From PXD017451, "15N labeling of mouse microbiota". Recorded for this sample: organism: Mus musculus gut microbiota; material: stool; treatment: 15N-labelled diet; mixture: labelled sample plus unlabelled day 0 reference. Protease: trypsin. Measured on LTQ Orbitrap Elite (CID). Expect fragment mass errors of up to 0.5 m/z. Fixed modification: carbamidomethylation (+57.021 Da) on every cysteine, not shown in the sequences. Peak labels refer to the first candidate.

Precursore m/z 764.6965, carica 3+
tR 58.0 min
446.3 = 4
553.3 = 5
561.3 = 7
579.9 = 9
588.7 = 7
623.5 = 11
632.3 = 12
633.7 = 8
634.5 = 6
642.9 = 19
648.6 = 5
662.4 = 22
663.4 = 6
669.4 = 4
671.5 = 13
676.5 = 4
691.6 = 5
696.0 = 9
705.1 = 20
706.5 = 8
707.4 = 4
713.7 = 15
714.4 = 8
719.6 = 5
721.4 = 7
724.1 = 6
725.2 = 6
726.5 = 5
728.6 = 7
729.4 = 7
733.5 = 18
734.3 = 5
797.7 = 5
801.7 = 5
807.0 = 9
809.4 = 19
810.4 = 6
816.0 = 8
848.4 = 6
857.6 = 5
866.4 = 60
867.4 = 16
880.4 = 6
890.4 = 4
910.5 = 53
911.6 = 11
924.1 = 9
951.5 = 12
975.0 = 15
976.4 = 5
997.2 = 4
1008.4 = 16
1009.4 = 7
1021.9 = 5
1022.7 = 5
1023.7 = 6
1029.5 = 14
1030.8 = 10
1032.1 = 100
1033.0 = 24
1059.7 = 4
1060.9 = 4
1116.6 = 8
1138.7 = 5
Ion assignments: y4 (446.3), y5 (561.3), y6 (662.4), y8 (866.4), y9 (1029.5), y10 (1116.6), y12^2+ (642.9), y13^2+ (671.5), b8 (880.4), b9 (951.5), b10 (1008.4), b11^2+ (553.3), b13^2+ (632.3), b14^2+ (713.7), b16^2+ (816.0), b18^2+ (924.1), b21^2+ (1059.7), y8-18 (848.4), b12-18^2+ (579.9), b13-18^2+ (623.5), b16-18^2+ (807.0), b15-18^2+ or y15-18^2+ (733.5), b7 or y7 (809.4), y6 13C (663.4), y8 13C (867.4), b10 13C (1009.4)
Likeliest peptide: TLHPDNMAAGPASYGFTDTLGR
Posterior probability: 99%
Calculated mass: 2291.0641 Da | Mass error: +1.6 ppm | Matched intensity: 45% | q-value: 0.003